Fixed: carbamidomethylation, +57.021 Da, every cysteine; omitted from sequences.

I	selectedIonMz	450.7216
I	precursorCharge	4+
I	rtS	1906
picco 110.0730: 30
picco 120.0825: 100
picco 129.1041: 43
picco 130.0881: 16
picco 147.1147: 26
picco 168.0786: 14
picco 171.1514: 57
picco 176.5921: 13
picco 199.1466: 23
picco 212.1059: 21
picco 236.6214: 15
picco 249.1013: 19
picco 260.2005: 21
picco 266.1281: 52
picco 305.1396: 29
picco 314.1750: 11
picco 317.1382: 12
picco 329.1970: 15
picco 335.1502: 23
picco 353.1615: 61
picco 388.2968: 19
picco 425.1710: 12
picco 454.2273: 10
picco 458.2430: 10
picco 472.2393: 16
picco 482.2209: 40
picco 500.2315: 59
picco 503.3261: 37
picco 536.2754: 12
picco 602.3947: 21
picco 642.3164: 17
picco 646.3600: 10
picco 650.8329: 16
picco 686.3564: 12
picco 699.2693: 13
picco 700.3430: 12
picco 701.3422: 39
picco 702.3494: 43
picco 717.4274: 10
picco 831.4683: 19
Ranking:
1) HQSFPNEENDVDKIK - 0.99
Precursor mass error: +4.8 ppm | Intensity explained: 69% | Bonds covered: 10 of 14 | From protein: Ras-related protein Rab-32 (RAB32, Q13637) | Precursor neutral mass: 1798.857 Da | Order not fixed by the main ion series: H1-Q2, P5-E8
Annotation: [(110.0730, "immonium H"), (120.0825, "immonium F"), (129.1041, "y1-H2O+"), (130.0881, "y1-NH3+"), (147.1147, "y1+"), (168.0786, "b3-H2O++"), (212.1059, "int. PN"), (249.1013, "b2-NH3+"), (260.2005, "y2+"), (266.1281, "b2+"), (335.1502, "b3-H2O+"), (353.1615, "b3+"), (388.2968, "y3+"), (472.2393, "a4+"), (482.2209, "b4-H2O+"), (500.2315, "b4+"), (503.3261, "y4+"), (536.2754, "y9-H2O++"), (602.3947, "y5+"), (642.3164, "y11-NH3++"), (650.8329, "y11++"), (699.2693, "int. PNEEND"), (717.4274, "y6+"), (831.4683, "y7+")]

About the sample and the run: The sample is from Homo sapiens. Peptide fragmentation: HCD.